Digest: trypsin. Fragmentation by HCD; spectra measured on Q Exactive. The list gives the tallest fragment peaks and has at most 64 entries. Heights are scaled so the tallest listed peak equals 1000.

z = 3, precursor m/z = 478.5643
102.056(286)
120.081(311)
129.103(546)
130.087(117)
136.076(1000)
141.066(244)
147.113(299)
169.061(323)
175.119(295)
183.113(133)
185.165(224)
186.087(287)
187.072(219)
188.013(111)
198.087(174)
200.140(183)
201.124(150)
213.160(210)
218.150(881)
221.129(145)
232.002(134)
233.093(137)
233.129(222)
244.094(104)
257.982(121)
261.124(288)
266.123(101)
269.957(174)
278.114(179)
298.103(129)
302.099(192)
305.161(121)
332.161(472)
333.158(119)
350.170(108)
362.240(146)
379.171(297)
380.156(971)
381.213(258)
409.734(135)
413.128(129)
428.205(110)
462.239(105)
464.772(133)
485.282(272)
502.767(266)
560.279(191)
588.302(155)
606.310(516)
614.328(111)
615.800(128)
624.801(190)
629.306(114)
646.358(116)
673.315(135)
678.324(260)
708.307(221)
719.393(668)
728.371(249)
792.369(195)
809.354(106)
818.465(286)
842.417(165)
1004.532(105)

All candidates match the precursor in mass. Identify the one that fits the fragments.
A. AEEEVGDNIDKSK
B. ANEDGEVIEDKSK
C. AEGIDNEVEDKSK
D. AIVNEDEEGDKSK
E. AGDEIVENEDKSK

B, namely ANEDGEVIEDKSK.

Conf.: firm
Fragment ions:
719.393 y6
129.103 y1-H2O
606.310 y5
169.061 b2-NH3
147.113 y1
186.087 b2
818.465 y7
102.056 Imm-E
502.767 y9++
302.099 internal EDG
560.279 y10++
624.801 y11++
588.302 y5-H2O
362.240 y3
673.315 y12-NH3++
409.734 y7++
298.103 b3-NH3
413.128 b4-NH3
615.800 y11-H2O++
130.087 y1-NH3
1004.532 y9